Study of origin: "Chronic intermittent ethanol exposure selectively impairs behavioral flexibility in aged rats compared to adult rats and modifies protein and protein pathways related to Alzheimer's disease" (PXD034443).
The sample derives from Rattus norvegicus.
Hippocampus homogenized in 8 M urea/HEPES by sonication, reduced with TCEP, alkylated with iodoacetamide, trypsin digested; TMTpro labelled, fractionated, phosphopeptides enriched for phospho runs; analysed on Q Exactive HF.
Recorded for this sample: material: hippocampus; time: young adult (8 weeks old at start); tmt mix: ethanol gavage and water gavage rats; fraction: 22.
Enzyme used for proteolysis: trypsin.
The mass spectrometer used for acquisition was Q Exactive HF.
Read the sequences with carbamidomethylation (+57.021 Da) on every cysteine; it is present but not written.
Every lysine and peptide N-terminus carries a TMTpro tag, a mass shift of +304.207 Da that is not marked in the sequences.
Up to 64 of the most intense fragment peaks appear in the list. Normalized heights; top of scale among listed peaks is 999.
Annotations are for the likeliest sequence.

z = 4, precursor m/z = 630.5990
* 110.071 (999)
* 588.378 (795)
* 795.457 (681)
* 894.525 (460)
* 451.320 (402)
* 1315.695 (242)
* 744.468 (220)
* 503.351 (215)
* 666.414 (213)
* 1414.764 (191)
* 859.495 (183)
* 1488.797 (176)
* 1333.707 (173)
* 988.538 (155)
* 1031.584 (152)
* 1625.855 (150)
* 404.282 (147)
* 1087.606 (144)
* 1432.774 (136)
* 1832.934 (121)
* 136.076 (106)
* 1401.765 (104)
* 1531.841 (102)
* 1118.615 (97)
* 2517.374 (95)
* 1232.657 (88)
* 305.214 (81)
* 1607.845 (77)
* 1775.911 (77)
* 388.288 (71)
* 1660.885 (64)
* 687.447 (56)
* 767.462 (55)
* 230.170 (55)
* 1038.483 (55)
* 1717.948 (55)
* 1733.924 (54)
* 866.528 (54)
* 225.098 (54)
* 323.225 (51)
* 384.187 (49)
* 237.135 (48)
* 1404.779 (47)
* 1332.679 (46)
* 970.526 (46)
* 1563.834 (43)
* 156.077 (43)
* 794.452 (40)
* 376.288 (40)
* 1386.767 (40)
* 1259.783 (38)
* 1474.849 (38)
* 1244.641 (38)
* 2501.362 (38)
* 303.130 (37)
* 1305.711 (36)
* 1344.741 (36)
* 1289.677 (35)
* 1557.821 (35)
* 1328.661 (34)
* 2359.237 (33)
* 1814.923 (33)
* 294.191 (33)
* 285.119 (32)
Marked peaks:
- y1 +K, 451.32
- y2 +H, 588.38
- y3 +V, 687.45
- y4 +G, 744.47
- y5 +N[+0.9840], 859.50
- y6 +E, 988.54
- y7 +V, 1087.61
- y10 +GTV, 1344.74
- y11 +G, 1401.77
- y12 +S, 1488.80
- y13 +H, 1625.86
- b1 +V, 404.28
- b2 +V, 503.35
- b3 +Y, 666.41
- b4 +E, 795.46
- b5 +V, 894.53
- b6 +H, 1031.58
- b7 +S, 1118.62
- b9 +GG, 1232.66
- b10 +T, 1333.71
- b11 +V, 1432.77
- b12 +V, 1531.84
- b13 +E, 1660.89
- b14 +N[+0.9840], 1775.91
- b15 +G, 1832.93
- y6-H2O, 970.53
- y13-H2O, 1607.85
- b10-H2O, 1315.70
- b11-H2O, 1414.76
- b15-H2O, 1814.92
- a1, 376.29
- a4, 767.46
- a5, 866.53
- a10, 1305.71
- a11, 1404.78
- HS internal, 225.10
- VH internal, 237.14
- SGGT internal, 303.13
- imm H, 110.07
- imm Y, 136.08
- whole tag, 305.21
Top hit: VVYEVHSGGTVVEN[+0.9840]GVHK (99%)
Formula: C100[13C]14H181N25[15N]4O34
Theoretical neutral mass: 2518.3677 Da
Error: -0.3 ppm
Intensity explained: 87%
Cleavages seen: 17 of 17
Order not shown by the fragments: none